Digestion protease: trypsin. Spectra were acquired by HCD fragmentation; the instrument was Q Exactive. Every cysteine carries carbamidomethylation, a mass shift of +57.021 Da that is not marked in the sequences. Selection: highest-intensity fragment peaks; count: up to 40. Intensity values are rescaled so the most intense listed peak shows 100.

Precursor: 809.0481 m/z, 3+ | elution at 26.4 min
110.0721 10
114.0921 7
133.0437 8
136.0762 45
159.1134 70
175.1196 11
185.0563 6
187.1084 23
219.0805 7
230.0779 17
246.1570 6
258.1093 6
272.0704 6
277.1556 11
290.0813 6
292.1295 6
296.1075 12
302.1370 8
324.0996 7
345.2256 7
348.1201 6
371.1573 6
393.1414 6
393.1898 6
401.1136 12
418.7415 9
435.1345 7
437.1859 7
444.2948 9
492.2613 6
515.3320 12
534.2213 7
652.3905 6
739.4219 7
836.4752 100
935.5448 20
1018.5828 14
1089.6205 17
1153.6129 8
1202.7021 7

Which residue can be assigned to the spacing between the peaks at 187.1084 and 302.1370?
Here the gap is 115.0286, a match for aspartate (D) with its residue mass of 115.0269.

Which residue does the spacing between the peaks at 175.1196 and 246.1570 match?
A difference of 71.0374 is observed; it matches alanine (A), residue mass 71.0371.

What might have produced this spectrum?
SVDNYQECYLAM(ox)VPSHAVVAR
Reliability: 99%
Other candidates: none found

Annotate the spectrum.
110.0721 [imm H]; 133.0437 [imm C(cam)]; 136.0762 [imm Y]; 159.1134 [a2]; 175.1196 [y1]; 187.1084 [b2]; 219.0805 [internal AM(ox)]; 230.0779 [internal DN]; 246.1570 [y2]; 258.1093 [internal QE]; 272.0704 [internal EC-H2O]; 277.1556 [internal YL]; 290.0813 [internal EC]; 292.1295 [internal YQ]; 296.1075 [internal CY-CO]; 302.1370 [b3]; 324.0996 [internal CY]; 345.2256 [y3]; 393.1414 [internal DNY]; 393.1898 [internal PSHA]; 418.7415 [y8++]; 437.1859 [internal CYL]; 444.2948 [y4]; 492.2613 [internal PSHAV]; 515.3320 [y5]; 652.3905 [y6]; 739.4219 [y7]; 836.4752 [y8]; 935.5448 [y9]; 1018.5828 [y10-CH4SO]; 1089.6205 [y11-CH4SO]; 1153.6129 [y11]; 1202.7021 [y12-CH4SO]

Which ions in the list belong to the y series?
y1, y2, y3, y4, y5, y6, y7, y8, y9 and y11.

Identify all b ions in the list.
b2 and b3.

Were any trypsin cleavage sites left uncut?
No, none.

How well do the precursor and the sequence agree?
The calculated m/z is 809.0473, so the error is +0.9 ppm.